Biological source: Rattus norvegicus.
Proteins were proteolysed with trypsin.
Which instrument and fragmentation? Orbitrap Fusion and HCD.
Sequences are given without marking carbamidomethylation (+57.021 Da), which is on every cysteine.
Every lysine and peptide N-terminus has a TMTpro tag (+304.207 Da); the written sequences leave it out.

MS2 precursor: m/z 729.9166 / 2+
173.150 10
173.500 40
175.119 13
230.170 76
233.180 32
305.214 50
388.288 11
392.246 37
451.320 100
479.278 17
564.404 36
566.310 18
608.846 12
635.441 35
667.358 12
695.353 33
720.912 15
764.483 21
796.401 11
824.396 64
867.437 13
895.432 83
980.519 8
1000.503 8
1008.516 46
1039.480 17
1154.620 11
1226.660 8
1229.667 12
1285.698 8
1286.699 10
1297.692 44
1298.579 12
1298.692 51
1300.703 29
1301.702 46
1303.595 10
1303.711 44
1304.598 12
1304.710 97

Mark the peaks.
- y1, 451.320
- y2, 564.404
- y3, 635.441
- y4, 764.483
- b1, 392.246
- b2, 479.278
- b3, 566.310
- b4, 695.353
- b5, 824.396
- b6, 895.432
- b7, 1008.516
- a4, 667.358
- a5, 796.401
- a6, 867.437
- a7, 980.519
- precursor-H2O++, 720.912
- tag ion, 305.214

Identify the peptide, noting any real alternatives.
SSSEEALK
P(correct): 99%

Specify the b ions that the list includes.
b1, b2, b3, b4, b5, b6 and b7.

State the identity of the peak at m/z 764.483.
The peak at m/z 764.483 is assigned to y4, which represents the last 4 residues (EALK), charge 1+.

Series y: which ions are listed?
y1, y2, y3 and y4.

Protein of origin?
Anamorsin (Ciapin1, Q5XID1), residues 19 to 26.